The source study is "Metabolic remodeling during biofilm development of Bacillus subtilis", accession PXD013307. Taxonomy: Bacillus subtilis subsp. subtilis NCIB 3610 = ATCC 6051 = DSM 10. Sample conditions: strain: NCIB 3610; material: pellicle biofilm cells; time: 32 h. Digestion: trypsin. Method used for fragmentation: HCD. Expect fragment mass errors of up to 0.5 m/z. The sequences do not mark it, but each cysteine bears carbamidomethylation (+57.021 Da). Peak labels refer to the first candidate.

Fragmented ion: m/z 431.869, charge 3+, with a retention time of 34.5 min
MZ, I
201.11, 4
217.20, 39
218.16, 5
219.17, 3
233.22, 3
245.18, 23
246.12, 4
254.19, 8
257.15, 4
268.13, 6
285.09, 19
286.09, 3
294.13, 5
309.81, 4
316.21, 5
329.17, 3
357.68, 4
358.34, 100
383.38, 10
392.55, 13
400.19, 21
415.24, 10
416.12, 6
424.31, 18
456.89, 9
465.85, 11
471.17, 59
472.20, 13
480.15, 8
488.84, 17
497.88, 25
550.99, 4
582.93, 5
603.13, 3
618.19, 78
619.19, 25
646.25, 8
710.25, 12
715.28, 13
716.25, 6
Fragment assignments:
ion	m/z
y(2) +M(ox)K	294.13
y(3) +W	480.15
y(5) +TE	710.25
y(6)²⁺ +H	424.31
y(7)²⁺ +F	497.88
y(9)²⁺ +GI	582.93
y(6)-H2O²⁺	415.24
y(7)-H2O²⁺	488.84
Best match: EGIFHTEWM(ox)K
Match probability: 0.90
Molecular formula: C59H84N14O17S | Theoretical neutral mass: 1292.5860 Da | Bond coverage: 6 of 9 | Protein: 6-phosphogluconate dehydrogenase, NADP(+)-dependent, decarboxylating (gndA, P80859) | Location: 460-469 | Species: Bacillus subtilis